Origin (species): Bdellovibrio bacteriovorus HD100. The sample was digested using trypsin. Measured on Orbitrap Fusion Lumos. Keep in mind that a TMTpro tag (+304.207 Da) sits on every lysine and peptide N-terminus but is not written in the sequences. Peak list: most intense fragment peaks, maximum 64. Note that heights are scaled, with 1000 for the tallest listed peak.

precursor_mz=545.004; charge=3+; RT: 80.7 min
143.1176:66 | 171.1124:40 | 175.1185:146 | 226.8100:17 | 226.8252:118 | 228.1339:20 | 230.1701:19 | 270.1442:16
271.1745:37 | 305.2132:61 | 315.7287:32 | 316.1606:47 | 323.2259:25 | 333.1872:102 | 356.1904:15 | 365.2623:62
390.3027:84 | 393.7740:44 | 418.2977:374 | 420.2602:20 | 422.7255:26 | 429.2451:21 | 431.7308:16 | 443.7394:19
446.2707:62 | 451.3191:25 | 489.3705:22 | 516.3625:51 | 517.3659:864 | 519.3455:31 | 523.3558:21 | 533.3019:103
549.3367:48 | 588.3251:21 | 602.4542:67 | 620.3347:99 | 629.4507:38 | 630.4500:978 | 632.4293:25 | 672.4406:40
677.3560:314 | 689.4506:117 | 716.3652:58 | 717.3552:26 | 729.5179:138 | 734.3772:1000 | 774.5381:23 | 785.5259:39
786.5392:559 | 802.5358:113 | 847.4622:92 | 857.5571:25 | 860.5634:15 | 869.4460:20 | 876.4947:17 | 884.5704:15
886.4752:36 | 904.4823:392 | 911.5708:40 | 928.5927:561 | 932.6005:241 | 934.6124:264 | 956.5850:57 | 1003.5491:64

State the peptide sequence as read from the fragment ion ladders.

In neutral form, the 3+ precursor at m/z 545.004 has a mass of 1631.990 Da.

From the C-terminus, the y series, with water plus one proton (19.018) as its origin:
y1 175.1185: +156.1007 = R
y3 333.1872: +158.0687 = a gap consistent with A + S, or G + T
y4 446.2707: +113.0835 = L/I
y5 533.3019: +87.0312 = S
y6 620.3347: +87.0328 = S
y7 677.3560: +57.0213 = G
y8 734.3772: +57.0212 = G
y9 847.4622: +113.0850 = L/I
y10 904.4823: +57.0201 = G
y11 1003.5491: +99.0668 = V
Going from the last y ion to the whole peptide (MH+): 629.45 = an open gap

b ions in order from the N-terminus, measured from a proton (1.007):
b1 418.2977: +417.2904 = L/I with the terminal +304.21
b2 517.3659: +99.0682 = V
b3 630.4500: +113.0841 = L/I
b4 729.5179: +99.0679 = V
b5 786.5392: +57.0213 = G

Putting the steps together: LVLVGLGGSSL<158.0687>R. This is not a full sequence. Mass does not tell L from I, so L stands for either.

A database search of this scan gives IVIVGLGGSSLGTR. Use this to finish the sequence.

158.0687 = GT (calculated 158.069)
Whole peptide: calculated 1631.989 Da, measured 1631.990.

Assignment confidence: near certain, 99%
Ion assignments: y1 (175.1185); y3 (333.1872); y4 (446.2707); y5 (533.3019); y6 (620.3347); y7 (677.3560); y8 (734.3772); y9 (847.4622); y10 (904.4823); y11 (1003.5491); b1 (418.2977); b2 (517.3659); b3 (630.4500); b4 (729.5179); b5 (786.5392); y3-NH3 (316.1606); y4-NH3 (429.2451); y8-H2O (716.3652); y8-NH3 (717.3552); y10-H2O (886.4752); y10-H2O++ (443.7394); a1 (390.3027); a2 (489.3705); a3 (602.4542); int GL-CO (143.1176); int GL (171.1124); int GLG (228.1339); tag ion (305.2132)